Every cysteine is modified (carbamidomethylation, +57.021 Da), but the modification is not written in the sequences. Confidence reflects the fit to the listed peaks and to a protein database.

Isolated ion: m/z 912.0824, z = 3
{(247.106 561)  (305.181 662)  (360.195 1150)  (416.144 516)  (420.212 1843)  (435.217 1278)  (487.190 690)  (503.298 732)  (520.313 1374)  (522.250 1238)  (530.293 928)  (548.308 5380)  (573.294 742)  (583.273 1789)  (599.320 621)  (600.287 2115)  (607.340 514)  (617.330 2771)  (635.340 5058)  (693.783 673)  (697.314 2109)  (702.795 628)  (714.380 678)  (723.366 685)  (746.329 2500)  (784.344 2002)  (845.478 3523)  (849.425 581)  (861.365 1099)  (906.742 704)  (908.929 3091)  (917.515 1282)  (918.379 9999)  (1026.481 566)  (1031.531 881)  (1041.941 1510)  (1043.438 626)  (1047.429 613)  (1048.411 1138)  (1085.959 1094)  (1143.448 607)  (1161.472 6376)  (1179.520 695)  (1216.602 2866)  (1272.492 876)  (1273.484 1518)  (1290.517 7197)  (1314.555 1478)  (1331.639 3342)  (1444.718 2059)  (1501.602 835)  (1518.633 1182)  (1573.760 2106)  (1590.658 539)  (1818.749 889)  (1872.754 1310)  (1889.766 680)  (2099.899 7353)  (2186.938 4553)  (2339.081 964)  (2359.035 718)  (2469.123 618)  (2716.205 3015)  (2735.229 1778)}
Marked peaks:
| m/z | ion |
|---|---|
| 305.181 | y3 +SAK |
| 420.212 | y4 +D |
| 583.273 | y5 +Y |
| 746.329 | y6 +Y |
| 861.365 | y7 +D |
| 918.379 | y8 +G |
| 1047.429 | y9 +E |
| 1161.472 | y10 +N |
| 1290.517 | y11 +E |
| 1518.633 | y13 +DI |
| 1818.749 | y16 +DNA |
| 1889.766 | y17 +A |
| 2099.899 | y19 +PL |
| 2186.938 | y20 +S |
| 435.217 | b4 |
| 548.308 | b5 +L |
| 635.340 | b6 +S |
| 845.478 | b8 +PL |
| 1031.531 | b10 +AD |
| 1216.602 | b12 +NA |
| 1331.639 | b13 +D |
| 1444.718 | b14 +I |
| 1573.760 | b15 +E |
| 1143.448 | y10-H2O |
| 1272.492 | y11-H2O |
| 1273.484 | y11-NH3 |
| 693.783 | y12-NH3^2 |
| 1501.602 | y13-NH3 |
| 1872.754 | y17-NH3 |
| 1041.941 | y19-NH3^2 |
| 247.106 | b2-H2O |
| 360.195 | b3-H2O |
| 530.293 | b5-H2O |
| 617.330 | b6-H2O |
| 714.380 | b7-H2O |
| 520.313 | a5 |
| 416.144 | internal-DNAD |
Match: YTIGLSPLADNADIENEGDYYDSAK, 99%
Chemical formula: C119H176N28O46; Precursor mass error: -1.5 ppm; Share of listed intensity explained: 74%; From protein: Outer membrane protein beta-barrel domain-containing protein (Fjoh_0125, A5FNR0); Observed mass: 2733.225 Da

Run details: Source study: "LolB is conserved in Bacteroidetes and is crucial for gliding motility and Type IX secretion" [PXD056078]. organism=Flavobacterium johnsoniae. The digest was prepared with trypsin. Spectra from timsTOF Pro.